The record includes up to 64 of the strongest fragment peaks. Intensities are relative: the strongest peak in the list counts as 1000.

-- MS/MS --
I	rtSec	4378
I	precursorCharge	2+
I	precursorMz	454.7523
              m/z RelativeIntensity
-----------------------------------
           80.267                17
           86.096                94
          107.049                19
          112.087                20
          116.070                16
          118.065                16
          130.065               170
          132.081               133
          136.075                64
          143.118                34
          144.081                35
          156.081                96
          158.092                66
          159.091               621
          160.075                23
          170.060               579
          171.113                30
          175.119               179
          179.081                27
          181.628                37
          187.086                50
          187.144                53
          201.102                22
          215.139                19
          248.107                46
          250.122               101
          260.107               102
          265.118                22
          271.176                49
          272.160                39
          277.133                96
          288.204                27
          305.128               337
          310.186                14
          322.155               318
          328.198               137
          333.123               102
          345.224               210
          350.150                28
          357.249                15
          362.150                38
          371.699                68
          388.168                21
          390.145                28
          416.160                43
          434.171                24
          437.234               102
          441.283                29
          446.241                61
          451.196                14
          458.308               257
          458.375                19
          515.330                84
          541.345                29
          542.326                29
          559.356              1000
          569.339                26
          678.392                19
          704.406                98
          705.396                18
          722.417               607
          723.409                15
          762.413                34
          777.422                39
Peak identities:
559.36: y5
159.09: immonium W
722.42: y6
322.16: a2
458.31: y4
345.22: y3
175.12: y1
328.20: y3-NH3
704.41: y6-H2O
86.10: immonium L/I
158.09: y1-NH3
136.08: immonium Y
446.24: precursor-NH3^2+
187.14: internal TI-CO
271.18: y2-NH3
272.16: internal TIG
143.12: internal IG-CO
171.11: internal IG
541.35: y5-H2O
441.28: y4-NH3
542.33: y5-NH3
350.15: b2
288.20: y2
265.12: internal YT
112.09: immonium R-NH3
215.14: internal TI
705.40: y6-NH3
451.20: b3
Peptide: WYTIGLR (secure, 99%)
Mods: none; Molecular formula: C44H65N11O10; Monoisotopic mass: 907.4916 Da; Precursor error: -1.7 ppm; Matched intensity: 61%; Backbone bonds with an ion: 6 of 6; Precursor neutral mass: 907.490 Da

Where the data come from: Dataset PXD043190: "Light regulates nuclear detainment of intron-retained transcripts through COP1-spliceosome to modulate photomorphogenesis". Sample species: Arabidopsis thaliana. Sample details: genotype: DCS2 overexpression (YFP tag); treatment: immunoprecipitation bait DCS2 (YFP tag). Digested with trypsin. Fragment spectra were generated by HCD and measured on Orbitrap Fusion.